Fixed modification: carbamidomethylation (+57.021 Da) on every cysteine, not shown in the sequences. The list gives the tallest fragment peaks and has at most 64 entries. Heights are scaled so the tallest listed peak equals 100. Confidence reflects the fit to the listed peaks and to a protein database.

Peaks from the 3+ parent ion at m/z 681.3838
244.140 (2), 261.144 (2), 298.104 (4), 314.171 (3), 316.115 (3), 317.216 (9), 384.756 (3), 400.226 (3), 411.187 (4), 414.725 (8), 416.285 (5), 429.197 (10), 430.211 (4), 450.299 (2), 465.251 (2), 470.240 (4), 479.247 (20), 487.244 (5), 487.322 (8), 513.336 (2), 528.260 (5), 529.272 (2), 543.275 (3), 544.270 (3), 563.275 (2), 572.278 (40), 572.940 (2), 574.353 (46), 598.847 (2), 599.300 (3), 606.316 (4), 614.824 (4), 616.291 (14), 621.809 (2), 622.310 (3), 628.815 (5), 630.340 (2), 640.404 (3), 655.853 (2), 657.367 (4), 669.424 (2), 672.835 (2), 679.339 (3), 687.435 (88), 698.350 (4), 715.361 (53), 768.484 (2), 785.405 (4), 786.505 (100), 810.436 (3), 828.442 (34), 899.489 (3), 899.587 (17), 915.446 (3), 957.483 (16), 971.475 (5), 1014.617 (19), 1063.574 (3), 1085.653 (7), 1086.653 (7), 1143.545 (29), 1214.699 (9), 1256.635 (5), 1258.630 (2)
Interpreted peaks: 317.22 = y(3) +GIK; 416.29 = y(4) +V; 487.32 = y(5) +A; 574.35 = y(6) +S; 687.44 = y(7) +L; 786.51 = y(8) +V; 899.59 = y(9) +I; 450.30 = y(9)(2+); 1014.62 = y(10) +D; 1085.65 = y(11) +A; 1214.70 = y(12) +E; 487.24 = b(5); 616.29 = b(6) +E; 715.36 = b(7) +V; 828.44 = b(8) +L; 414.73 = b(8)(2+); 957.48 = b(9) +E; 479.25 = b(9)(2+); 1143.55 = b(11) +AD; 572.28 = b(11)(2+); 1256.64 = b(12) +I; 628.82 = b(12)(2+); 669.42 = y(7)-18; 384.76 = y(8)-18(2+); 598.85 = y(12)-18(2+); 810.44 = b(8)-18; 470.24 = b(9)-18(2+); 563.28 = b(11)-18(2+); 298.10 = int. GEE-18; 314.17 = int. LEA; 316.12 = int. GEE; 429.20 = int. LEAD; 1086.65 = y(11) M+1
Rank 1: TAKGEEVLEADIVLSAVGIK
Match confidence: secure, 99%
Modified residues: none | Molecular formula: C90H156N22O31 | Calculated monoisotopic mass: 2041.1307 Da | Precursor mass error: -0.5 ppm | Bonds covered: 13 of 19 | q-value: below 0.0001 | Precursor neutral mass: 2041.130 Da | Residues whose order the peaks leave open: T1-E5, G18-K20

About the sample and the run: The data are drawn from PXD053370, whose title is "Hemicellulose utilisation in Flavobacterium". Species: Flavobacterium sp. F52. The sample: material: whole cells; medium: minimal A medium with glucose. Peptides were generated by digestion with trypsin. The mass spectrometer used for acquisition was Orbitrap Fusion.